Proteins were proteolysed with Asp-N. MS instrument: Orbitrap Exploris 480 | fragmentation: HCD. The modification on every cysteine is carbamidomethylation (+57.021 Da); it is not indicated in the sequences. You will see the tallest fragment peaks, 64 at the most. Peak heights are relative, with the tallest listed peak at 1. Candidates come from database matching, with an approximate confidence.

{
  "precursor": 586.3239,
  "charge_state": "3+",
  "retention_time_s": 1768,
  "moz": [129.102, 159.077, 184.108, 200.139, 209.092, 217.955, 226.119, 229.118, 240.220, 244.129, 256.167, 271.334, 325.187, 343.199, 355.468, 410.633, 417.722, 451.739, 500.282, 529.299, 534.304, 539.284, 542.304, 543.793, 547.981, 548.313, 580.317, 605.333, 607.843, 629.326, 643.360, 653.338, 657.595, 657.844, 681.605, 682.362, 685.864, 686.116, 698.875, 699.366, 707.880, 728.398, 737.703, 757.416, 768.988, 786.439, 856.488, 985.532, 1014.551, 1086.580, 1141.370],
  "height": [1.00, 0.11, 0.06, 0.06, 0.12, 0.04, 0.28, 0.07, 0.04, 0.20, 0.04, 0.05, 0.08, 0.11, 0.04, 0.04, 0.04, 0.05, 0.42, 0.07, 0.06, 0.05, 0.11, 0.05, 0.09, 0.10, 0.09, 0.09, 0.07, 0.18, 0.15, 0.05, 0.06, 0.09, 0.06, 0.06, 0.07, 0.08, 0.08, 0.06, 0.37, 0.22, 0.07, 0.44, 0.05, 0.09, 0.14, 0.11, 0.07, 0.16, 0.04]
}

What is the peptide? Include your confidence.
* DKVEAKTEKVEPRVE (confidence 90%)

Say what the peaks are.
757.416 y13^2+
500.282 y4
707.880 y12^2+
226.119 b2-H2O
728.398 y6
244.129 b2
629.326 y5
1086.580 y9
643.360 y11^2+
856.488 y7
985.532 y8
343.199 b3
548.313 y14^3+ iso1
547.981 y14^3+
580.317 prec-H2O^3+
698.875 y12-H2O^2+
325.187 b3-H2O
607.843 y10^2+
229.118 y2-H2O
699.366 y12-NH3^2+
200.139 internal-AK
543.793 y9^2+